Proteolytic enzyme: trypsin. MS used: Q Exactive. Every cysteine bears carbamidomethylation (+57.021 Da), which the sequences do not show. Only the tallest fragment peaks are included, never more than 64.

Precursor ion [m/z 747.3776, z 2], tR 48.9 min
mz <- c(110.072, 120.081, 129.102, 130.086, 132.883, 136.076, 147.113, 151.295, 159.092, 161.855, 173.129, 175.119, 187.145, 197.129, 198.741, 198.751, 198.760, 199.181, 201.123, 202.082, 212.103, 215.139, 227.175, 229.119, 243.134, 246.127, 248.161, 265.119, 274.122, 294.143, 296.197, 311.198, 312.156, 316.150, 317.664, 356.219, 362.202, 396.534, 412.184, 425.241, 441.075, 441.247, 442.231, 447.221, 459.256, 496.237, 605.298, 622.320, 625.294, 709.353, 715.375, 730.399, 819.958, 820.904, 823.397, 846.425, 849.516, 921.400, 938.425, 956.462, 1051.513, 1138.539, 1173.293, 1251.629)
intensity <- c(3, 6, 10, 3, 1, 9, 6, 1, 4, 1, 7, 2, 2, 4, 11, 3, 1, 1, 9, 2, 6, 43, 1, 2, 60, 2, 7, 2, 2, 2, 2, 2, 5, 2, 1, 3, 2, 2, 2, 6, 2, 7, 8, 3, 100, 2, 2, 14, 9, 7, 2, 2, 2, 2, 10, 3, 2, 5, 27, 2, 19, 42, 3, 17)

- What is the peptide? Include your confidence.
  {"LEISLDNSYPNTK": "99%"}

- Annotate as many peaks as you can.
  - y1, 147.11
- y2, 248.16
- y3, 362.20
- y4, 459.26
- y5, 622.32
- y6, 709.35
- y7, 823.40
- y8, 938.43
- y9, 1051.51
- y10, 1138.54
- y11, 1251.63
- b2, 243.13
- b3, 356.22
- y1-H2O, 129.10
- y1-NH3, 130.09
- y4-H2O, 441.25
- y4-NH3, 442.23
- y5-NH3, 605.30
- y8-NH3, 921.40
- b4-H2O, 425.24
- a2, 215.14
- internal IS-CO, 173.13
- internal IS, 201.12
- internal NS, 202.08
- internal PN, 212.10
- internal LD, 229.12
- internal SLD, 316.15
- imm. Y, 136.08

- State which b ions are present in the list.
  b2 and b3.